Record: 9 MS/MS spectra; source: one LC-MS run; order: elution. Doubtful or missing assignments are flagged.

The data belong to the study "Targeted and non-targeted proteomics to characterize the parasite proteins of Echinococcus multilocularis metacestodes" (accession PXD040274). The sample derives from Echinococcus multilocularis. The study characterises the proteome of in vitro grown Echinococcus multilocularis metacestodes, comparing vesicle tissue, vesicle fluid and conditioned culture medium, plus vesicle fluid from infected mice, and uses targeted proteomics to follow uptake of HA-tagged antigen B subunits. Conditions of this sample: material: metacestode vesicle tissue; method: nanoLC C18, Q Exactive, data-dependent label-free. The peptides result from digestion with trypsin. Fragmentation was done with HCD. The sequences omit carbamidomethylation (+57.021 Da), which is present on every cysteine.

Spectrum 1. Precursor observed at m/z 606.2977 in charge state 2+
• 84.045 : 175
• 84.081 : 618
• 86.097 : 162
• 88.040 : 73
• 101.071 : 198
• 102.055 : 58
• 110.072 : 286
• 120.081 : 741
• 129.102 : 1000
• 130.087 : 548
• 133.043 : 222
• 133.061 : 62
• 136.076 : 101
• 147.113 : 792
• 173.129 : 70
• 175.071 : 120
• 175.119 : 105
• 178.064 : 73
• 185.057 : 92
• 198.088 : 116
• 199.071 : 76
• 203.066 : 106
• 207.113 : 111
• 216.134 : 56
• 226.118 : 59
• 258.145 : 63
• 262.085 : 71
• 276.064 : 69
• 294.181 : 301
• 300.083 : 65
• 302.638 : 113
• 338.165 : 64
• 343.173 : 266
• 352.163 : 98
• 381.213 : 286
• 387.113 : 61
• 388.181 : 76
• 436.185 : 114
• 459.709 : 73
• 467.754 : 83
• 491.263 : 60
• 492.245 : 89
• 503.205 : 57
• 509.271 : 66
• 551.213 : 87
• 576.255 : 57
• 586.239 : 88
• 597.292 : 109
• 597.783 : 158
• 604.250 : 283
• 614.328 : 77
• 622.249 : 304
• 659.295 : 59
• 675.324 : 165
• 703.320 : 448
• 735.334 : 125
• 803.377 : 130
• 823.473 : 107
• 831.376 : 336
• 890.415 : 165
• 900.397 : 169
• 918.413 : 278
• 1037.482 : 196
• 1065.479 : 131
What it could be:
1. RADCTVQSFK, 99%
Calculated monoisotopic mass: 1210.5765 Da | Intensity explained: 73% | Backbone bonds with an ion: 7 of 9 | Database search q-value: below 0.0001
Assignments: immonium Q-17 at 84.045, immonium K-17 at 84.081, immonium D at 88.040, immonium Q at 101.071, immonium F at 120.081, y1-18 at 129.102, y1-17 at 130.087, immonium C(cam) at 133.043, y1 at 147.113, CT internal at 262.085, DC internal at 276.064, y2 at 294.181, b3 at 343.173, b6(2+) at 352.163, y3 at 381.213, b8(2+) at 459.709, y4-18 at 491.263, y4-17 at 492.245, b4 at 503.205, y4 at 509.271, a5 at 576.255, b5-18 at 586.239, precursor-18(2+) at 597.292, precursor-17(2+) at 597.783, b5 at 604.250, a6 at 675.324, b6 at 703.320, b7 at 831.376, a8 at 890.415, b8-18 at 900.397, b8 at 918.413, y9-18 at 1037.482, b9 at 1065.479

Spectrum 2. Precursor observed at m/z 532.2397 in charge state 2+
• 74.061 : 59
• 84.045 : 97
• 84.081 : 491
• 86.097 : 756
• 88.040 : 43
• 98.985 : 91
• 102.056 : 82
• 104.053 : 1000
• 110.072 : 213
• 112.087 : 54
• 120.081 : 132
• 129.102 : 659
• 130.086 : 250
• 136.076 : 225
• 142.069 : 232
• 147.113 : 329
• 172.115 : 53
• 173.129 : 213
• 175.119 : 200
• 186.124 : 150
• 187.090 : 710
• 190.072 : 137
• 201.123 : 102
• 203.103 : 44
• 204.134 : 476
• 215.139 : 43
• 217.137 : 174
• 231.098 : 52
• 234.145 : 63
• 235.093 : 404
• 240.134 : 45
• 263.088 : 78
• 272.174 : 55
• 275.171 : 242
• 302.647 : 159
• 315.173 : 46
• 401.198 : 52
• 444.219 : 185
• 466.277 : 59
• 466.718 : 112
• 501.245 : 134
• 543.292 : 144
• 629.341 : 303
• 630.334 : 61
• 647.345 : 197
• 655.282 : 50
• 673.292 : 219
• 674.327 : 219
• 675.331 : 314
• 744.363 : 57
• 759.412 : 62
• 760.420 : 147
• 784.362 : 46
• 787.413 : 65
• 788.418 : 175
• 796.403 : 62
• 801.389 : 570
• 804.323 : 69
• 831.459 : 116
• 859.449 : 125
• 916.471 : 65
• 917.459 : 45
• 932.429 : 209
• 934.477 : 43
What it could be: no confident match
Several fragments fit a peptide of similar m/z: RATDVMLAGK [z=2] - y1 at 147.113, y2 at 204.134, y3 at 275.171, b4 at 444.219, b5 at 543.292, b6 at 674.327, b7 at 787.413

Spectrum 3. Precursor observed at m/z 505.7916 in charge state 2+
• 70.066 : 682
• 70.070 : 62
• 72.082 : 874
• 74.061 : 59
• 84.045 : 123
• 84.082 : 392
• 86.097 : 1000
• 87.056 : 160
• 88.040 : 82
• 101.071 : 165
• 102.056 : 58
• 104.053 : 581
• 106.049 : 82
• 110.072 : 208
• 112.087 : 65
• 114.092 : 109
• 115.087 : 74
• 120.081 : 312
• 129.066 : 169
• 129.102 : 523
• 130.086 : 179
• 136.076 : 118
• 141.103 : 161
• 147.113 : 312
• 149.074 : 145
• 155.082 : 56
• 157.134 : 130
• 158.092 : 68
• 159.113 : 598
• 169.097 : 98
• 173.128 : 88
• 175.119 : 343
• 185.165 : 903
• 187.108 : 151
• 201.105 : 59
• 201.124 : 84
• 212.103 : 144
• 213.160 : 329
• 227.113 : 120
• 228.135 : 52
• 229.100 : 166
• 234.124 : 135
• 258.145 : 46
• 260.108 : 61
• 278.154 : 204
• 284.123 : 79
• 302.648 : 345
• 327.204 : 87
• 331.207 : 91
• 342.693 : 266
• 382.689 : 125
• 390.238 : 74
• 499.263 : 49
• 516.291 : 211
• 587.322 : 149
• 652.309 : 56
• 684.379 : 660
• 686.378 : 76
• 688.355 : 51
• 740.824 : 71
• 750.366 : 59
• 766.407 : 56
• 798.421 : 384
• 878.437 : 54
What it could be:
1. VINPAGQGVR, 99%
Calculated monoisotopic mass: 1009.5669 Da | Intensity explained: 54% | Backbone bonds with an ion: 6 of 9 | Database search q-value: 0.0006
Assignments: immonium P at 70.066, immonium V at 72.082, immonium Q-17 at 84.045, immonium L/I at 86.097, immonium N at 87.056, immonium Q at 101.071, immonium R-17 at 112.087, AG internal at 129.066, PA-28 internal at 141.103, y1-17 at 158.092, PA internal at 169.097, y1 at 175.119, a2 at 185.165, NP internal at 212.103, b2 at 213.160, IN internal at 228.135, b3 at 327.204, y3 at 331.207, y7(2+) at 342.693, y5-17 at 499.263, y5 at 516.291, y6 at 587.322, y7 at 684.379, y8 at 798.421

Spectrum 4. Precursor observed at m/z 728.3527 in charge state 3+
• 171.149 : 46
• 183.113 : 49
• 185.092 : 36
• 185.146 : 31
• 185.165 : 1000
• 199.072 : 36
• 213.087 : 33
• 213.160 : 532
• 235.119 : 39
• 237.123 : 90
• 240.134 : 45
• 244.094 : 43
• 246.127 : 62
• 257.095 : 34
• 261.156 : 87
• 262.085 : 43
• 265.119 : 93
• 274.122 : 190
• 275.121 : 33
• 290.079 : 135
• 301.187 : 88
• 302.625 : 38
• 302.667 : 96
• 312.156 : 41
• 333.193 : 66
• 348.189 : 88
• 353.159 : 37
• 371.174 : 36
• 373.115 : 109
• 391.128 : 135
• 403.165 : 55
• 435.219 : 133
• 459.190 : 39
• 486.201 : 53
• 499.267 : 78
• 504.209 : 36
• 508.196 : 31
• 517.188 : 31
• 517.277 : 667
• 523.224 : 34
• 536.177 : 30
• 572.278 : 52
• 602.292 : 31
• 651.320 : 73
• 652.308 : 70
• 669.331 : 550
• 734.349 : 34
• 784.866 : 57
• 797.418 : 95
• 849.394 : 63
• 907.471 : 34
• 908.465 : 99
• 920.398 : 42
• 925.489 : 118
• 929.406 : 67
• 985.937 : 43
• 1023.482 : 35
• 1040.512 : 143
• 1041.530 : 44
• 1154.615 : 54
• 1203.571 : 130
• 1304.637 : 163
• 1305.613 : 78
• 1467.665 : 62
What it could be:
1. LVLCETYTYDQKPHSSNK, 99%
Calculated monoisotopic mass: 2182.0365 Da | Intensity explained: 72% | Backbone bonds with an ion: 15 of 17 | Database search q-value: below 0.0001
Assignments: a2 at 185.165, b2 at 213.160, PH internal at 235.119, TY-28 internal at 237.123, DQ internal at 244.094, LC-28 internal at 246.127, y2 at 261.156, CE-28 internal at 262.085, TY internal at 265.119, LC internal at 274.122, CE internal at 290.079, y3 at 348.189, CET-18 internal at 373.115, CET internal at 391.128, LCE internal at 403.165, y4 at 435.219, LCET internal at 504.209, PHSSN internal at 523.224, y5 at 572.278, y10(2+) at 602.292, y6-18 at 651.320, y6-17 at 652.308, y6 at 669.331, y12(2+) at 734.349, y13(2+) at 784.866, y7 at 797.418, y14(2+) at 849.394, y8-18 at 907.471, y8-17 at 908.465, y15-18(2+) at 920.398, y8 at 925.489, y15(2+) at 929.406, y16(2+) at 985.937, y9-17 at 1023.482, y9 at 1040.512, y10 at 1203.571, y11 at 1304.637, y12 at 1467.665

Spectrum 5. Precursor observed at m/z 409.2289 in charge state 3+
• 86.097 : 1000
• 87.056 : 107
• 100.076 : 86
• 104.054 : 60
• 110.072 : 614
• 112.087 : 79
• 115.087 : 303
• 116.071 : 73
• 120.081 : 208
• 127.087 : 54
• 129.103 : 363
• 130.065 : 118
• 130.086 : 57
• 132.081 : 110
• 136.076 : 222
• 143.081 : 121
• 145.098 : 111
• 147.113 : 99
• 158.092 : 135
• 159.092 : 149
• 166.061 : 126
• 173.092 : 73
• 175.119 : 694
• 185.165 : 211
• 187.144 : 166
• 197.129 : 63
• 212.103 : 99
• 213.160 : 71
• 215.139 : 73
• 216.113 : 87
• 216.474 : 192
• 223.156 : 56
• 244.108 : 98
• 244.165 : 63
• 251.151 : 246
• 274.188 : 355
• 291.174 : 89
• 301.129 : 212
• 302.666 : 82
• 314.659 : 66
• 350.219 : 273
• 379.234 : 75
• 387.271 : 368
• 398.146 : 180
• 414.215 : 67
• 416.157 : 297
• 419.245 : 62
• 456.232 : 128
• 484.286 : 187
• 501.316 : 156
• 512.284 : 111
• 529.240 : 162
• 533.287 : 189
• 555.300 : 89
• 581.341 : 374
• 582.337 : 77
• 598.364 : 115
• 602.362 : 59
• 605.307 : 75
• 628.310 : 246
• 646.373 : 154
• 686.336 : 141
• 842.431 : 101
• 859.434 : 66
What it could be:
1. VIHYDPNLVR, 99%
Calculated monoisotopic mass: 1224.6615 Da | Intensity explained: 60% | Backbone bonds with an ion: 7 of 9 | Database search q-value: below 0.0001
Assignments: immonium L/I at 86.097, immonium N at 87.056, immonium H at 110.072, immonium R-17 at 112.087, immonium Y at 136.076, y1-17 at 158.092, y1 at 175.119, a2 at 185.165, PN internal at 212.103, b2 at 213.160, IH-28 internal at 223.156, IH internal at 251.151, y2 at 274.188, y5-17(2+) at 291.174, HY internal at 301.129, b5(2+) at 314.659, b3 at 350.219, y3 at 387.271, IHY internal at 414.215, HYD internal at 416.157, y4-17 at 484.286, y4 at 501.316, IHYD internal at 529.240, y5-17 at 581.341, y5 at 598.364, b5 at 628.310, y7-17 at 859.434

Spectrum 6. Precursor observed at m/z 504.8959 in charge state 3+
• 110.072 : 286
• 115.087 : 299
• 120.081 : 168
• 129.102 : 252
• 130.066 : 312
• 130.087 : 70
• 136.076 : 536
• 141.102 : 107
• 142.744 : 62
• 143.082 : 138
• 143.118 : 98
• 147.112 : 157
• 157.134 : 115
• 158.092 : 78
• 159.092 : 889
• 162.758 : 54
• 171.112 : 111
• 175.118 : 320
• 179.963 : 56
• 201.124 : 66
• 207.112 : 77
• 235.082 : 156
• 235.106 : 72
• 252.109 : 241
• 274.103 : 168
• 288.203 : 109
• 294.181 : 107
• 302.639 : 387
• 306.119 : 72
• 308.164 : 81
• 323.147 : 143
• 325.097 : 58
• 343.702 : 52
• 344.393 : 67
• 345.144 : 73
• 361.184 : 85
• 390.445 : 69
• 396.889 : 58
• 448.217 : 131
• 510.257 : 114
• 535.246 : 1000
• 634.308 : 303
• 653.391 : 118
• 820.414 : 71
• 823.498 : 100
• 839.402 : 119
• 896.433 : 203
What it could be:
1. AASDAYNWVSSGER, 99%
Calculated monoisotopic mass: 1511.6641 Da | Intensity explained: 50% | Backbone bonds with an ion: 7 of 13 | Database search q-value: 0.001
Assignments: a2 at 115.087, immonium Y at 136.076, b2 at 143.082, y1-17 at 158.092, immonium W at 159.092, y1 at 175.118, AY-28 internal at 207.112, AY internal at 235.106, ASD internal at 274.103, b4 at 345.144, y3 at 361.184, y4 at 448.217, y5 at 535.246, y6 at 634.308

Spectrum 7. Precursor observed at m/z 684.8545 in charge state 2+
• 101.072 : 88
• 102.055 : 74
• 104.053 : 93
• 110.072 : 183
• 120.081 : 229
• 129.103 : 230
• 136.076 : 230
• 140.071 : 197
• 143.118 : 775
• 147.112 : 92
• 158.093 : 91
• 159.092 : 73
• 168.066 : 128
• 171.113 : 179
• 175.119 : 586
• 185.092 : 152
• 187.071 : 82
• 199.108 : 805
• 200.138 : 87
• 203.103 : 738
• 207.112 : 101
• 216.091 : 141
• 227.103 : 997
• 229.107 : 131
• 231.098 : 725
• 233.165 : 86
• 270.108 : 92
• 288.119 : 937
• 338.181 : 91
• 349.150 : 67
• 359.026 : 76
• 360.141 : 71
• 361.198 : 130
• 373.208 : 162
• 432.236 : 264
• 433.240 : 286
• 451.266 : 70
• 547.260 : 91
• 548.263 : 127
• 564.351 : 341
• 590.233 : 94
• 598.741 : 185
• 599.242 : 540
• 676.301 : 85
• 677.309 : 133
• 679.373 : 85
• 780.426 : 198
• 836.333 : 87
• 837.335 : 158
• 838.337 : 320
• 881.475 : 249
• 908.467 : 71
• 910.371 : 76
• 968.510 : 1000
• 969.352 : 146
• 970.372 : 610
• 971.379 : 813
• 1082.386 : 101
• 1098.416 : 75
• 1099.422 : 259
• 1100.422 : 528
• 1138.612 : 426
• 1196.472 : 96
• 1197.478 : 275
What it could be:
1. TEGISTTDLLYR, 99%
Calculated monoisotopic mass: 1367.6933 Da | Intensity explained: 37% | Backbone bonds with an ion: 10 of 11 | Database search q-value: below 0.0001
Assignments: immonium E at 102.055, immonium Y at 136.076, y1-17 at 158.093, y1 at 175.119, a2 at 203.103, b2 at 231.098, b3-18 at 270.108, b3 at 288.119, y2 at 338.181, y7-18(2+) at 432.236, y3 at 451.266, y4 at 564.351, y5 at 679.373, y6 at 780.426, y7 at 881.475, y8 at 968.510, y10 at 1138.612

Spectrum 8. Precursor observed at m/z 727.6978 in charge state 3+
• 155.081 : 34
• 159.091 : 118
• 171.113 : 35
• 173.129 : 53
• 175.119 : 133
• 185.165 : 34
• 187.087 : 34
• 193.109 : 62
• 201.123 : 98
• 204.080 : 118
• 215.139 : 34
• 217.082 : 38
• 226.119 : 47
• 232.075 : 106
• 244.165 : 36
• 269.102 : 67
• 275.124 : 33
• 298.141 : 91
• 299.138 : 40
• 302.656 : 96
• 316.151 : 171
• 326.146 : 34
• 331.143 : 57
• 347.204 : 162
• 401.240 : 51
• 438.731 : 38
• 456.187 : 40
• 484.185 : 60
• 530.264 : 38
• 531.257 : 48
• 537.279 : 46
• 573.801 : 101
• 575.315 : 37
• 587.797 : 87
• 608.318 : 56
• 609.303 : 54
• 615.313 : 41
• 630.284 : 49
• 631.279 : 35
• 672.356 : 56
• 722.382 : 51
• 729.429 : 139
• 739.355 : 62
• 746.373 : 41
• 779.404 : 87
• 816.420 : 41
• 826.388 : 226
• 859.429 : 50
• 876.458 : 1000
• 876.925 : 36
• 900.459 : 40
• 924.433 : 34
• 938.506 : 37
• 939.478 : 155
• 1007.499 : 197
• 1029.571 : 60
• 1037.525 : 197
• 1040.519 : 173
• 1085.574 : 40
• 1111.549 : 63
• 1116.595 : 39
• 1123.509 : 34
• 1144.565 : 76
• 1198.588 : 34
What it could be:
1. LSDIKDVEHHMPGFLDATR, 99%
Calculated monoisotopic mass: 2180.0684 Da | Intensity explained: 50% | Backbone bonds with an ion: 13 of 18 | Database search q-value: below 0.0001
Assignments: PG internal at 155.081, a2 at 173.129, y1 at 175.119, b2 at 201.123, HH internal at 275.124, b3-18 at 298.141, b3 at 316.151, y3 at 347.204, y8(2+) at 438.731, PGFLD internal at 530.264, y5 at 575.315, b10(2+) at 587.797, b6 at 672.356, y6 at 722.382, y7 at 779.404, y8-17 at 859.429, y8 at 876.458, y15(2+) at 876.925, b8 at 900.459, y9 at 1007.499, b9 at 1037.525, y10 at 1144.565

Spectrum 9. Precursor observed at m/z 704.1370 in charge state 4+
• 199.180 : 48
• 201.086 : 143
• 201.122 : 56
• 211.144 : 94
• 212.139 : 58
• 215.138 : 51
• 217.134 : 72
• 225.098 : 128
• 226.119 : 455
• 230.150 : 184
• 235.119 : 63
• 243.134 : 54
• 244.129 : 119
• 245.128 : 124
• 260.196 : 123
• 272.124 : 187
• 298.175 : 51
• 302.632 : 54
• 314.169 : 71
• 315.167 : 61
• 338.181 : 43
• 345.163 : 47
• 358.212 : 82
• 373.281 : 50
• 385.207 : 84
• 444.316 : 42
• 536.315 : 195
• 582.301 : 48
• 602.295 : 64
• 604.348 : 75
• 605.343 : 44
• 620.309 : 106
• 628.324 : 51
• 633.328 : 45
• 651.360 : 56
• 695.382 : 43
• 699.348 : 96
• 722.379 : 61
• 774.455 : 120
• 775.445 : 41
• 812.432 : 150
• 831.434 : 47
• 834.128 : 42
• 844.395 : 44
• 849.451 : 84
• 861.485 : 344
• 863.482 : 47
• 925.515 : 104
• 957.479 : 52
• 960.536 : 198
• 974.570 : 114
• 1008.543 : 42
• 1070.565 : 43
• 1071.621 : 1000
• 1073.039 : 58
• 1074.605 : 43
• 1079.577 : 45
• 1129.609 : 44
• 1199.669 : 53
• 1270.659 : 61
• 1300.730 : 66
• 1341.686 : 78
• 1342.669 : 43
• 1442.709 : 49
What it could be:
1. ATAAELLSHPFLFDTKPLSGLCALIK, 90%
Calculated monoisotopic mass: 2812.5197 Da | Intensity explained: 71% | Backbone bonds with an ion: 11 of 25 | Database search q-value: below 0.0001
Assignments: AE internal at 201.086, LS internal at 201.122, PL internal at 211.144, TK-18 internal at 212.139, EL-28 internal at 215.138, PF-28 internal at 217.134, SH internal at 225.098, b3-18 at 226.119, TK internal at 230.150, HP internal at 235.119, EL internal at 243.134, b3 at 244.129, PF internal at 245.128, y2 at 260.196, AAE internal at 272.124, PLS internal at 298.175, AEL internal at 314.169, b4 at 315.167, LSH internal at 338.181, PFL internal at 358.212, y3 at 373.281, AAEL internal at 385.207, y4 at 444.316, y10(2+) at 536.315, y5 at 604.348, PFLFD internal at 620.309, y7 at 774.455, y8 at 861.485, y17(2+) at 960.536, y9 at 974.570, y10 at 1071.621